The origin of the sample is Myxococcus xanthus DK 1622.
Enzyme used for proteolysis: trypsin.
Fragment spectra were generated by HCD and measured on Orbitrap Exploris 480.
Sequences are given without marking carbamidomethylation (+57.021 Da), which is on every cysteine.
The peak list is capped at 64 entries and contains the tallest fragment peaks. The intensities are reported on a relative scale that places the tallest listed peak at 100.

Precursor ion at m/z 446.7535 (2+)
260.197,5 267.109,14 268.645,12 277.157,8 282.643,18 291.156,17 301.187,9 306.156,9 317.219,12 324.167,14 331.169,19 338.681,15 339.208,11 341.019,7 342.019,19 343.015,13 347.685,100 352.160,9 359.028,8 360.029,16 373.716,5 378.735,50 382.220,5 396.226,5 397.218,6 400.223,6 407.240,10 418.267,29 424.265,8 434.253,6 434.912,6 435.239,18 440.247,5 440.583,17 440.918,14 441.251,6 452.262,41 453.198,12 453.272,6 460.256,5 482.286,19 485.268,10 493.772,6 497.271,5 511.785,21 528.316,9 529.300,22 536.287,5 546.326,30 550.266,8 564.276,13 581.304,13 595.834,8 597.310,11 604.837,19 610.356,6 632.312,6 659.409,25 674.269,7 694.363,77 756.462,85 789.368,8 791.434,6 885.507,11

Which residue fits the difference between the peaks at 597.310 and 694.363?
A gap of 97.053 fits proline (P), residue mass 97.053.

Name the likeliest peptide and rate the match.
VVPDHLGR 95%

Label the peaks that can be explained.
338.68 [y(6)-H2O++], 347.69 [y(6)++], 397.22 [y(7)++], 482.29 [y(4)], 597.31 [y(5)], 694.36 [y(6)]
Apparently also in the isolation window: KSVHEPLQTGIK (3+, m/z 446.26): 260.20 [y(2)], 317.22 [y(3)], 418.27 [y(4)], 452.26 [b(4)], 546.33 [y(5)], 581.30 [b(5)], 659.41 [y(6)], 756.46 [y(7)], 885.51 [y(8)]